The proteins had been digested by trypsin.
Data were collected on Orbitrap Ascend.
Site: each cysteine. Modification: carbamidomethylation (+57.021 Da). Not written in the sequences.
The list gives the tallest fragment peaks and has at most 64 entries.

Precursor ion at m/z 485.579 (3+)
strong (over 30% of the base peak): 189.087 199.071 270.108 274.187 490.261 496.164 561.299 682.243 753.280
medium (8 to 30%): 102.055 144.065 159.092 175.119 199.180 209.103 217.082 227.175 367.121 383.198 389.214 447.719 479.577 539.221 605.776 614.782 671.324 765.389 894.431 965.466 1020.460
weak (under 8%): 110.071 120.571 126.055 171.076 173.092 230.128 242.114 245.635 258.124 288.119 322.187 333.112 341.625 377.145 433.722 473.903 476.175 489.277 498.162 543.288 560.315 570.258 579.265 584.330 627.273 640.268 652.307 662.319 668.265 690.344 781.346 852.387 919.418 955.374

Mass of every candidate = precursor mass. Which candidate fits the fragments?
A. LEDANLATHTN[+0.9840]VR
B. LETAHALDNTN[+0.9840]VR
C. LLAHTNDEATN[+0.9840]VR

C fits best.

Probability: 0.99
Fragment matches:
m/z 102.055: immonium E
m/z 110.071: immonium H
m/z 175.119: y1
m/z 199.180: a2
m/z 227.175: b2
m/z 245.635: y4++
m/z 270.108: internal-ATN[+0.9840]-H2O
m/z 274.187: y2
m/z 288.119: internal-ATN[+0.9840]
m/z 322.187: internal-LAH
m/z 383.198: b7++
m/z 389.214: y3
m/z 447.719: b8++
m/z 479.577: precursor-H2O+++
m/z 490.261: y4
m/z 543.288: y5-H2O
m/z 561.299: y5
m/z 570.258: y10-H2O++
m/z 579.265: y10++
m/z 605.776: y11-H2O++
m/z 614.782: y11++
m/z 662.319: y12-H2O++
m/z 671.324: y12++
m/z 690.344: y6
m/z 765.389: b7
m/z 894.431: b8
m/z 919.418: y8
m/z 965.466: b9
m/z 1020.460: y9